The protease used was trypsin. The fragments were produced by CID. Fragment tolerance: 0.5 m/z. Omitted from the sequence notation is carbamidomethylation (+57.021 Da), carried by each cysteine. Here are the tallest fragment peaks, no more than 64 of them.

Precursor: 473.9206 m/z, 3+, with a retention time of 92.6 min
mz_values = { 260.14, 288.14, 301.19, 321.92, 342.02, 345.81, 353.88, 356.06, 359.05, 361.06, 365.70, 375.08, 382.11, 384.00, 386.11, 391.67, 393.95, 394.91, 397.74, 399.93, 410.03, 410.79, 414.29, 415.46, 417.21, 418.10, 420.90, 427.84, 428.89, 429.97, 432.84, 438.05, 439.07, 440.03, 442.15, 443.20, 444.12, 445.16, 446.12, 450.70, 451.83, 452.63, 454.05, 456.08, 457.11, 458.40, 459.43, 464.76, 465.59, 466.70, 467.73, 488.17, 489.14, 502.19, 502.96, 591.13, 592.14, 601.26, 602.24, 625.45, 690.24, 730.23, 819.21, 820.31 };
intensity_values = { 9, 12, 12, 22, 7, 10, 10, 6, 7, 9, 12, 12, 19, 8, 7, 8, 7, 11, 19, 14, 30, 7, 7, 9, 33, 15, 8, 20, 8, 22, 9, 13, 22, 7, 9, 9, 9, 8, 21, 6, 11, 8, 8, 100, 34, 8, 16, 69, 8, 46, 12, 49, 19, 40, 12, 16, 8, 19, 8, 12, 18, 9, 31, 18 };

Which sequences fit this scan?
YQDALVELAELR (high)

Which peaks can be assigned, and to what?
| m/z | ion |
|---|---|
| 288.14 | y2 |
| 345.81 | b6++ |
| 365.70 | y6++ |
| 410.03 | b7++ |
| 417.21 | y3 |
| 466.70 | b8++ |
| 488.17 | y4 |
| 489.14 | y4 M+1 |
| 502.19 | b9++ |
| 591.13 | b5 |
| 592.14 | b5 M+1 |
| 601.26 | y5 |
| 602.24 | y5 M+1 |
| 690.24 | b6 |
| 730.23 | y6 |
| 819.21 | b7 |
| 820.31 | b7 M+1 |

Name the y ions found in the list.
y2, y3, y4, y5 and y6.

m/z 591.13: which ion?
The peak at m/z 591.13 belongs to b5, i.e. the first 5 residues (YQDAL), charge 1+.